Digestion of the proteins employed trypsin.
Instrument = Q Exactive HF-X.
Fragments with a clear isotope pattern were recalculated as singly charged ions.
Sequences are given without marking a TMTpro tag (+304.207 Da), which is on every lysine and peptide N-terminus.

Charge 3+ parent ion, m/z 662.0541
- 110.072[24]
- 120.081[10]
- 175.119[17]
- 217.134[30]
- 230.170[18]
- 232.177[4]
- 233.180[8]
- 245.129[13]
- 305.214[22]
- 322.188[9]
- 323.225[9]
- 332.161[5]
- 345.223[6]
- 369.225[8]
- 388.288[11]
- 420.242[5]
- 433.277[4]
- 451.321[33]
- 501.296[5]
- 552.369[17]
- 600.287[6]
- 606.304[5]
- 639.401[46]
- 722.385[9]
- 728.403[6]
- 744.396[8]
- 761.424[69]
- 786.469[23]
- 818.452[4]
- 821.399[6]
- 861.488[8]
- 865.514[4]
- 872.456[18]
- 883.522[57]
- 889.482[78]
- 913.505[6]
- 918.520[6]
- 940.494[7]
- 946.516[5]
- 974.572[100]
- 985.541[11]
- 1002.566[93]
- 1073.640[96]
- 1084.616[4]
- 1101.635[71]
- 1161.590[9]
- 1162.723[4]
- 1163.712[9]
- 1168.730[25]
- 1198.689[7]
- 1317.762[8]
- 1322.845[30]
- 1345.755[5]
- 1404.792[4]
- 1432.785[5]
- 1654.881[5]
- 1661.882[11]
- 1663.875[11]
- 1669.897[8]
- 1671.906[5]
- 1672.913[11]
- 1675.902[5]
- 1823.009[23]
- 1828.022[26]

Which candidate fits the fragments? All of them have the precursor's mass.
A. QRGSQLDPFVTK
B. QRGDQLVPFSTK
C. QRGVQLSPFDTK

Option B.

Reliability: 99%
Labelled peaks: 120.081: imm(F), 217.134: internal PF-CO, 245.129: internal PF, 305.214: cleaved tag, 332.161: internal PFS, 433.277: b1, 451.321: y1, 552.369: y2, 639.401: y3, 744.396: b4-NH3, 761.424: b4, 786.469: y4, 861.488: a5, 865.514: y5-H2O, 872.456: b5-NH3, 883.522: y5, 889.482: b5, 974.572: a6, 985.541: b6-NH3, 1002.566: b6, 1073.640: a7, 1084.616: b7-NH3, 1101.635: b7, 1198.689: b8, 1317.762: a9, 1345.755: b9, 1404.792: a10, 1432.785: b10